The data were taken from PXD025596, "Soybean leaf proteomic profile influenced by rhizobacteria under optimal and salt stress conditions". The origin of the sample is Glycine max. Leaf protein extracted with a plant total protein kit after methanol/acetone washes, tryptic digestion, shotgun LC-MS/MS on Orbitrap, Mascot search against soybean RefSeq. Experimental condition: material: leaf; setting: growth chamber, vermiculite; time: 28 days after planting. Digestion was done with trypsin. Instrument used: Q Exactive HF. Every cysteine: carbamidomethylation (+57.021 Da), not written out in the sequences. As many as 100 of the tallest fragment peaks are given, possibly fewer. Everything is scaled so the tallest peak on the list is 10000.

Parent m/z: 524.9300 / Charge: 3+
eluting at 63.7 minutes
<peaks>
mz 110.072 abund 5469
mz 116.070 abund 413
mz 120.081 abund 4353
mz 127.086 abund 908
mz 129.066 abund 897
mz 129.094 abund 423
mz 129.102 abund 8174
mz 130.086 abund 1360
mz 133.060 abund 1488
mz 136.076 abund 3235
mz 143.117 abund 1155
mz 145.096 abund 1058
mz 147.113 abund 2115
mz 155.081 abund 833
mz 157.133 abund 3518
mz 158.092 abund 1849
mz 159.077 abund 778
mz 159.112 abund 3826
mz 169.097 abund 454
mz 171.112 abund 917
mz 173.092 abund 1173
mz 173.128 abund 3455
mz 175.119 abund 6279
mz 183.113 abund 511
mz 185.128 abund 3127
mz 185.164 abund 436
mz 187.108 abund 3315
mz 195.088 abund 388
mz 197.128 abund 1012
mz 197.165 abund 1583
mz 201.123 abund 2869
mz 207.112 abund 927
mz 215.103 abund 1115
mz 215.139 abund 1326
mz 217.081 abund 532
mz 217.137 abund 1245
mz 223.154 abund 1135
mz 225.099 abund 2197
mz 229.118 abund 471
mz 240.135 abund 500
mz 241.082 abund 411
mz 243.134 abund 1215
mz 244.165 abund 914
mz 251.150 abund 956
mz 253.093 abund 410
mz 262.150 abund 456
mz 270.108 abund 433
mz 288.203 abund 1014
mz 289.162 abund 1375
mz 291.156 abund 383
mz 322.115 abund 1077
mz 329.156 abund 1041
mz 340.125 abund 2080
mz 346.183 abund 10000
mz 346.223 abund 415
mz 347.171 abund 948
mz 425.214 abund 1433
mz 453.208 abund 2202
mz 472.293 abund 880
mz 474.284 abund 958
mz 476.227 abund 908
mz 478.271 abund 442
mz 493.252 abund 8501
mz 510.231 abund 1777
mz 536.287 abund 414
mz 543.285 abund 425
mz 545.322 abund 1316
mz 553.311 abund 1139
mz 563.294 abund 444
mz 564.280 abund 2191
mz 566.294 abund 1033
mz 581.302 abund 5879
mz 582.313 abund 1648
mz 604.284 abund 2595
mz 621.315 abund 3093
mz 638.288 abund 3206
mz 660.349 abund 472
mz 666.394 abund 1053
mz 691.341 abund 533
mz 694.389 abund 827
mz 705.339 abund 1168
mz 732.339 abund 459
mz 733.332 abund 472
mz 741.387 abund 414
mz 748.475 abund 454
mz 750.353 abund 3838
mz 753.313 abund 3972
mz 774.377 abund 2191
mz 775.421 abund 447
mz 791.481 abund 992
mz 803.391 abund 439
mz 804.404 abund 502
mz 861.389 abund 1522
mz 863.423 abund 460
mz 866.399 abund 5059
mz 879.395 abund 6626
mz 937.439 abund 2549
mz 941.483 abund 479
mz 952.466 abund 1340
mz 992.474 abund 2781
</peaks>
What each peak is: 175.119 = y1 +R, 289.162 = y3 +GG, 346.183 = y4 +G, 493.252 = y5 +F, 621.315 = y6 +Q, 750.353 = y7 +E, 879.395 = y8 +E, 992.474 = y9 +I, 581.302 = b5, 291.156 = b5 2+, 694.389 = b6 +I, 952.466 = b8 +EE, 158.092 = y1-NH3, 329.156 = y4-NH3, 476.227 = y5-NH3, 604.284 = y6-NH3, 732.339 = y7-H2O, 733.332 = y7-NH3, 861.389 = y8-H2O, 563.294 = b5-H2O, 564.280 = b5-NH3, 553.311 = a5, 666.394 = a6, 201.123 = internal-LD-CO, 215.139 = internal-IE-CO, 223.154 = internal-HI-CO, 225.099 = internal-SH, 229.118 = internal-LD, 243.134 = internal-IE, 251.150 = internal-HI, 322.115 = internal-DSH-H2O, 340.125 = internal-DSH, 453.208 = internal-LDSH, 110.072 = immonium H, 120.081 = immonium F
Candidate: KLDSHIEEQFGGGR
ID confidence: 99%
Next best: none
Chemical formula: C67H105N21O23
Precursor error: -0.7 ppm
Backbone bonds with an ion: 8 of 13
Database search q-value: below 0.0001
Residues whose order the peaks leave open: K1-H5